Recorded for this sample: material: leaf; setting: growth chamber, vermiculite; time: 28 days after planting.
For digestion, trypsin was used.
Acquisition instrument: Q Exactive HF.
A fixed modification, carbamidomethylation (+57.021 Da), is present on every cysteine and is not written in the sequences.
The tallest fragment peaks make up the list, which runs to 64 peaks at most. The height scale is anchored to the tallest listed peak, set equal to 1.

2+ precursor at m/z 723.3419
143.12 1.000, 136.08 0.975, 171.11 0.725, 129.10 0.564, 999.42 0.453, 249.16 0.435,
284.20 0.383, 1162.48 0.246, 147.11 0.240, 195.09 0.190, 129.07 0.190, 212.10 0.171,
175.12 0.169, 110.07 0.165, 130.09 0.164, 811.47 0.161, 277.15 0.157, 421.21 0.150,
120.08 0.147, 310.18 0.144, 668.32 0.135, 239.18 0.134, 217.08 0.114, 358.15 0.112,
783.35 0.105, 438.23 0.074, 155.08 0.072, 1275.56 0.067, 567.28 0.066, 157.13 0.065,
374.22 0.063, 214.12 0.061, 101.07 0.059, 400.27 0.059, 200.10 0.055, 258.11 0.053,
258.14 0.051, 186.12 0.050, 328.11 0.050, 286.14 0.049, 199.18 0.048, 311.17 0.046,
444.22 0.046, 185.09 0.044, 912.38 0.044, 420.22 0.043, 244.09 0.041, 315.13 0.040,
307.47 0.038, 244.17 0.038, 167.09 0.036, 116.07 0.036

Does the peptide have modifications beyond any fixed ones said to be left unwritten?
The answer is no.

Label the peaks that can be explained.
imm. Q = 101.07, y1-H2O = 129.10, y1-NH3 = 130.09, imm. Y = 136.08, a2 = 143.12, y1 = 147.11, b2 = 171.11, internal SE = 217.08, internal LY-CO = 249.16, internal EQ = 258.11, internal LY = 277.15, b3 = 284.20, y2 = 310.18, y3-H2O = 420.22, y3-NH3 = 421.21, y3 = 438.23, y4 = 567.28, y5 = 668.32, y6 = 783.35, y7 = 912.38, y8 = 999.42, y9 = 1162.48, y10 = 1275.56

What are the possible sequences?
GILYSEDTEQYK
Confidence: 99%

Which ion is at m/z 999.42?
The signal at m/z 999.42 is annotated y8: the last 8 residues (SEDTEQYK), charge 1+.